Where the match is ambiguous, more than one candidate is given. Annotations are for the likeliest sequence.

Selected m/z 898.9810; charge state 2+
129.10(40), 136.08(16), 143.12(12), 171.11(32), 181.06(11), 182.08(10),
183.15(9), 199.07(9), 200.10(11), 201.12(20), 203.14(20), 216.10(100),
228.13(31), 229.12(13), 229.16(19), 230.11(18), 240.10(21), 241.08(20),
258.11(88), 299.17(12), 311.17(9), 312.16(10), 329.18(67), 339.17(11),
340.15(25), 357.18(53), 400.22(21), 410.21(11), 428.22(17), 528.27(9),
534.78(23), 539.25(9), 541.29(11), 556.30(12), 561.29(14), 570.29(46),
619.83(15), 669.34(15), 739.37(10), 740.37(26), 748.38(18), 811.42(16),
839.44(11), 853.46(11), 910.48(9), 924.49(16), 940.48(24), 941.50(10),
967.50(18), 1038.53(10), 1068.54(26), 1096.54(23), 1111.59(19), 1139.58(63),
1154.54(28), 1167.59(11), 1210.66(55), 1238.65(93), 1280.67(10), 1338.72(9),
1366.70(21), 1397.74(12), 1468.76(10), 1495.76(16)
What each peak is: 203.14 [y(2)] | 1397.74 [y(13)] | 1468.76 [y(14)] | 216.10 [b(2)] | 329.18 [b(3)] | 400.22 [b(4)] | 940.48 [b(9)] | 1068.54 [b(10)] | 534.78 [b(10) 2+] | 1139.58 [b(11)] | 570.29 [b(11) 2+] | 1238.65 [b(12)] | 619.83 [b(12) 2+] | 1366.70 [b(13)] | 1495.76 [b(14)] | 748.38 [b(14) 2+] | 541.29 [y(5)-H2O] | 199.07 [b(2)-NH3] | 311.17 [b(3)-H2O] | 312.16 [b(3)-NH3] | 561.29 [b(11)-H2O 2+] | 739.37 [b(14)-H2O 2+] | 1111.59 [a(11)] | 1210.66 [a(12)] | 1338.72 [a(13)] | 143.12 [int. AV-CO] | 171.11 [int. AV] | 200.10 [int. QA] | 201.12 [int. EV-CO] | 228.13 [int. VQ] | 229.12 [int. EV] | 230.11 [int. EQ-CO] | 240.10 [int. EQ-H2O] | 258.11 [int. EQ] | 299.17 [int. QAV] | 339.17 [int. VQE-H2O] | 357.18 [int. VQE] | 428.22 [int. EQAV] | 669.34 [int. PRSAEQ]
Interpretation: SQLAPRSAEQAVQEVAL
Conf.: 0.99
PTMs: none
Theoretical neutral mass: 1795.9428 Da
Mass error: +2.6 ppm
Backbone bonds with an ion: 10 of 16
Source protein: TniQ domain-containing protein (NITMOv2_0117, A0A0K2G7H6)
Protein positions: 177-193
Precursor neutral mass: 1795.947 Da

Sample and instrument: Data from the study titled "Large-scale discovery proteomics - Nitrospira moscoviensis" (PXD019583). The specimen is from Nitrospira moscoviensis. Sample details: strain: M-1; genome: NZ_CP011801.1; material: cells; medium: NOB mineral salts medium with nitrite; setting: membrane bioreactor, steady state; extract: membrane protein fraction (DDM solubilised). The sample was digested using chymotrypsin. Mass spectrometer used: Q Exactive.